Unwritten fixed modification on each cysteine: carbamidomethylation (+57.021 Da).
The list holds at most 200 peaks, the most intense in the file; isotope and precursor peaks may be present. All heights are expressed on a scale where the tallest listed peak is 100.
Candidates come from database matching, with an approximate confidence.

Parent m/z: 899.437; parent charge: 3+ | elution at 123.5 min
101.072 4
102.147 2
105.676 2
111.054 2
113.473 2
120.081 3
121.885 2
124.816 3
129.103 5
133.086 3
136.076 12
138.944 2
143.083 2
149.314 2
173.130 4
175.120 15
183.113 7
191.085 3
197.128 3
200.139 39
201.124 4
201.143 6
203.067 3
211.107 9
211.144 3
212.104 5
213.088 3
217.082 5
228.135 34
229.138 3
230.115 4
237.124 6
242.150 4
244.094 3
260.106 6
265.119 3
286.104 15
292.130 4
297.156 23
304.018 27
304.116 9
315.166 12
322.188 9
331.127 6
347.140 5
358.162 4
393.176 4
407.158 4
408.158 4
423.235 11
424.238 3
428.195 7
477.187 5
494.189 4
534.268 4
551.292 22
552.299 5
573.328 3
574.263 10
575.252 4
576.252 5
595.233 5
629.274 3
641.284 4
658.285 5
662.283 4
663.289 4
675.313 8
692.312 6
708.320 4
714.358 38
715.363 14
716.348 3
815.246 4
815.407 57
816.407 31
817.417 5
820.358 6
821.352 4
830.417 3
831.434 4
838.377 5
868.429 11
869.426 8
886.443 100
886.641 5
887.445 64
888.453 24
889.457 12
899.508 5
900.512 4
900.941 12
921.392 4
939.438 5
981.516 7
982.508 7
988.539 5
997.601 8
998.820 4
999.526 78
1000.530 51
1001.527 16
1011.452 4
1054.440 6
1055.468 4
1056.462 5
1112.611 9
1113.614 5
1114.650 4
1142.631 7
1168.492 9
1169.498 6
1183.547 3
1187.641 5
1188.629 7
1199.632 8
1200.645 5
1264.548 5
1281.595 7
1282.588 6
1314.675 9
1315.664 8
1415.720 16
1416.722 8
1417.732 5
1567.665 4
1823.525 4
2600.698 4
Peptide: NLSMQTYTDNITDSLLATYQTFR (almost certain, 99%)
Modifications: none
Chemical formula: C117H182N30O41S
Calculated mass: 2695.2799 Da
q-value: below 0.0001
Neutral mass: 2695.289 Da
Annotated peaks:
175.120 → y1 +R
322.188 → y2 +F
423.235 → y3 +T
551.292 → y4 +Q
714.358 → y5 +Y
815.407 → y6 +T
886.443 → y7 +A
999.526 → y8 +L
1112.611 → y9 +L
1199.632 → y10 +S
1314.675 → y11 +D
1415.720 → y12 +T
228.135 → b2 +NL
315.166 → b3 +S
574.263 → b5 +MQ
675.313 → b6 +T
838.377 → b7 +Y
1168.492 → b10 +TDN
534.268 → y4-NH3
868.429 → y7-H2O
981.516 → y8-H2O
982.508 → y8-NH3
211.107 → b2-NH3
297.156 → b3-H2O
428.195 → b4-H2O
658.285 → b6-NH3
820.358 → b7-H2O
1264.548 → b11-NH3
1567.665 → b14-NH3
200.139 → a2
173.130 → int. LS-CO
183.113 → int. LS-H2O
201.124 → int. LS
203.067 → int. DS
212.104 → int. QT-H2O
217.082 → int. TD
230.115 → int. QT
237.124 → int. TY-CO
260.106 → int. MQ
265.119 → int. TY
286.104 → int. TDS-H2O
292.130 → int. YQ
304.116 → int. TDS
331.127 → int. TDN
347.140 → int. SMQ
393.176 → int. QTY
494.189 → int. YTDN
101.072 → imm Q
120.081 → imm F
136.076 → imm Y
201.143 → a2 M+1
229.138 → b2 M+1
424.238 → y3 M+1
552.299 → y4 M+1
715.363 → y5 M+1
816.407 → y6 M+1
817.417 → y6 M+2
869.426 → y7-H2O M+1
887.445 → y7 M+1
888.453 → y7 M+2
889.457 → y7 M+3
1000.530 → y8 M+1
1001.527 → y8 M+2
1113.614 → y9 M+1
1169.498 → b10 M+1
1200.645 → y10 M+1
1416.722 → y12 M+1
1417.732 → y12 M+2

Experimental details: The sample derives from Helicobacter cinaedi CCUG 18818 = ATCC BAA-847. Experimental condition: strain: ATCC BAA-847. Digestion of the proteins employed trypsin. The experiment used Q Exactive HF as its mass spectrometer.